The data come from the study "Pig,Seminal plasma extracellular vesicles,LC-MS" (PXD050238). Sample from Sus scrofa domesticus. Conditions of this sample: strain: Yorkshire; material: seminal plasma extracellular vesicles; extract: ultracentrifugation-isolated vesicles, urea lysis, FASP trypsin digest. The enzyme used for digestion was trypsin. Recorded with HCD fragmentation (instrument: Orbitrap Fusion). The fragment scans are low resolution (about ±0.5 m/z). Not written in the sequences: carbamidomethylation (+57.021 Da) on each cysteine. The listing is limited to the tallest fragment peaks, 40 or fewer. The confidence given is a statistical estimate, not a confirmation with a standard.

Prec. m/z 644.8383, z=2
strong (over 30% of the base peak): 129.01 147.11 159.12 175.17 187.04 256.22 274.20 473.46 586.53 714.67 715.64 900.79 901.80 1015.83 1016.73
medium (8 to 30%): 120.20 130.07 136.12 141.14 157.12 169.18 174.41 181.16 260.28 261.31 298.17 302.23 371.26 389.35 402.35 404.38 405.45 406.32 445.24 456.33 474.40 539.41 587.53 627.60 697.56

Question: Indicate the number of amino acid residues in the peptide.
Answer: Its length is 11 residues.

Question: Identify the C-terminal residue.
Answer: R, that is, arginine.

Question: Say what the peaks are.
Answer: a2 147.11, b2-18 or y1-18 157.12, Imm-W 159.12, b2 or y1 175.17, b3-18 or y2-18 256.22, b3 or y2 274.20, b4-18 371.26, b4 389.35, y3 402.35, y4-17 456.33, y4 473.46, y4 13C 474.40, y5 586.53, y5 13C 587.53, y6-17 697.56, y6 714.67, y6 13C 715.64, y7 900.79, y7 13C 901.80, y8 1015.83, y8 13C 1016.73

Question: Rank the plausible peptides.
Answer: SSVDWQIAQVR
Chance of being right: 0.99

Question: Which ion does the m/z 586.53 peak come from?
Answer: At m/z 586.53 the ion is y5, which denotes the last 5 residues (IAQVR), charge 1+.